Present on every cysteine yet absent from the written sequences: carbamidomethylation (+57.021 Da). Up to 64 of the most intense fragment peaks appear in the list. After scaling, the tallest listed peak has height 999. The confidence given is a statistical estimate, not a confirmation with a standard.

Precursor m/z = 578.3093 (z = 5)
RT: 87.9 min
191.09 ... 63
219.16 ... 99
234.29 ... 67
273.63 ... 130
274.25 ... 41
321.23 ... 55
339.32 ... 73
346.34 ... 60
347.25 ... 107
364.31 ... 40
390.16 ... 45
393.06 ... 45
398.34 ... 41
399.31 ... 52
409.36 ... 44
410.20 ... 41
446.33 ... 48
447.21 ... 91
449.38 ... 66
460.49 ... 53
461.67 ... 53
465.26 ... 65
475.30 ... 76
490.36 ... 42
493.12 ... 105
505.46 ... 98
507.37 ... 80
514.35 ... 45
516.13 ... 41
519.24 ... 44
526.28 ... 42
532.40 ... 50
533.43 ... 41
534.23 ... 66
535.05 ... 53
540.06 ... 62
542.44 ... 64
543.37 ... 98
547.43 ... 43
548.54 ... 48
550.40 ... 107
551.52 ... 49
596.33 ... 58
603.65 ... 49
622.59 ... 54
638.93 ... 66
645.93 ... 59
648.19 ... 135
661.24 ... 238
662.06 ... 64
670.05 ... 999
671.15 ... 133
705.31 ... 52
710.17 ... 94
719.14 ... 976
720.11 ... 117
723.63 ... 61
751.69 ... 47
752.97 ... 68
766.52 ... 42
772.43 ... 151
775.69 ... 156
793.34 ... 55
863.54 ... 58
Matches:
* FAQKVPTAHLEDVLPLAEDITTILSK plus a potassium ion in place of a proton (+37.956 Da), site not determined | probable
Precursor neutral mass: 2886.510 Da
Fragment annotation:
191.09 ... 63 [unknown]
219.16 ... 99 [b2]
234.29 ... 67 [unknown]
273.63 ... 130 [unknown]
274.25 ... 41 [unknown]
321.23 ... 55 [unknown]
339.32 ... 73 [unknown]
346.34 ... 60 [unknown]
347.25 ... 107 [y3 or b3]
364.31 ... 40 [unknown]
390.16 ... 45 [unknown]
393.06 ... 45 [unknown]
398.34 ... 41 [unknown]
399.31 ... 52 [unknown]
409.36 ... 44 [unknown]
410.20 ... 41 [unknown]
446.33 ... 48 [unknown]
447.21 ... 91 [unknown]
449.38 ... 66 [unknown]
460.49 ... 53 [unknown]
461.67 ... 53 [unknown]
465.26 ... 65 [unknown]
475.30 ... 76 [b4]
490.36 ... 42 [unknown]
493.12 ... 105 [unknown]
505.46 ... 98 [unknown]
507.37 ... 80 [unknown]
514.35 ... 45 [unknown]
516.13 ... 41 [unknown]
519.24 ... 44 [unknown]
526.28 ... 42 [unknown]
532.40 ... 50 [unknown]
533.43 ... 41 [unknown]
534.23 ... 66 [unknown]
535.05 ... 53 [unknown]
540.06 ... 62 [unknown]
542.44 ... 64 [unknown]
543.37 ... 98 [y5-H2O]
547.43 ... 43 [unknown]
548.54 ... 48 [unknown]
550.40 ... 107 [unknown]
551.52 ... 49 [unknown]
596.33 ... 58 [unknown]
603.65 ... 49 [unknown]
622.59 ... 54 [unknown]
638.93 ... 66 [unknown]
645.93 ... 59 [unknown]
648.19 ... 135 [unknown]
661.24 ... 238 [unknown]
662.06 ... 64 [unknown]
670.05 ... 999 [y12++]
671.15 ... 133 [unknown]
705.31 ... 52 [unknown]
710.17 ... 94 [b13-H2O++]
719.14 ... 976 [b13++]
720.11 ... 117 [unknown]
723.63 ... 61 [unknown]
751.69 ... 47 [unknown]
752.97 ... 68 [unknown]
766.52 ... 42 [unknown]
772.43 ... 151 [b7]
775.69 ... 156 [unknown]
793.34 ... 55 [unknown]
863.54 ... 58 [unknown]

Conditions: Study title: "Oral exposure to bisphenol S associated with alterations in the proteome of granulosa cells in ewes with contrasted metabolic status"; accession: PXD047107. The sample was prepared from Ovis aries. Recorded for this sample: strain: Ile-de-France; material: granulosa cells from preovulatory follicles; fraction: gel band 3. Proteolytic enzyme: trypsin. Instrument = LTQ Orbitrap Velos. Low-resolution MS/MS; allow 0.5 m/z on fragment masses.